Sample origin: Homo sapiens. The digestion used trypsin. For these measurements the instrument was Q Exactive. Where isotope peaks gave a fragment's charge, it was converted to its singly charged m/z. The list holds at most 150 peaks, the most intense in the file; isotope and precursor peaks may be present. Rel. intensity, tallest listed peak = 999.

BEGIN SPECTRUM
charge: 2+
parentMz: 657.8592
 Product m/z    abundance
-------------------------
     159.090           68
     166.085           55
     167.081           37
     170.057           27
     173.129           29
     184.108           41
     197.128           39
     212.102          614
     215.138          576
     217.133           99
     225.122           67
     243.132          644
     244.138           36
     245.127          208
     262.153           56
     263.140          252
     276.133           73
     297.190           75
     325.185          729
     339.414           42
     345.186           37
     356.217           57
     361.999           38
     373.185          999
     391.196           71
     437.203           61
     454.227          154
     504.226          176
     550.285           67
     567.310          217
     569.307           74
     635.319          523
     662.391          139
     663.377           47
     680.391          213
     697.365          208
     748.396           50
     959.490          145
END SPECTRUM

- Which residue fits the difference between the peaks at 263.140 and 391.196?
  The residue mass of glutamine (Q) is 128.059, which matches the gap of 128.056.

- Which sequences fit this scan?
  ELIPNIPFQML (0.99)

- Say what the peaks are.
  184.108 (int PN-CO) | 212.102 (int PN) | 215.138 (a2) | 217.133 (int PF-CO) | 225.122 (b2-H2O) | 243.132 (b2) | 244.138 (b2+i) | 245.127 (int PF) | 263.140 (y2) | 276.133 (int FQ) | 325.185 (int IPN) | 356.217 (b3) | 373.185 (y3-H2O) | 391.196 (y3) | 504.226 (int PFQM) | 550.285 (b5-NH3) | 567.310 (b5) | 569.307 (int PNIPF) | 635.319 (y5) | 662.391 (b6-H2O) | 663.377 (b6-NH3) | 680.391 (b6) | 697.365 (int PNIPFQ) | 748.396 (y6) | 959.490 (y8)

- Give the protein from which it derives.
  Pyruvate carboxylase, mitochondrial (PC, P11498), residues 632 to 642.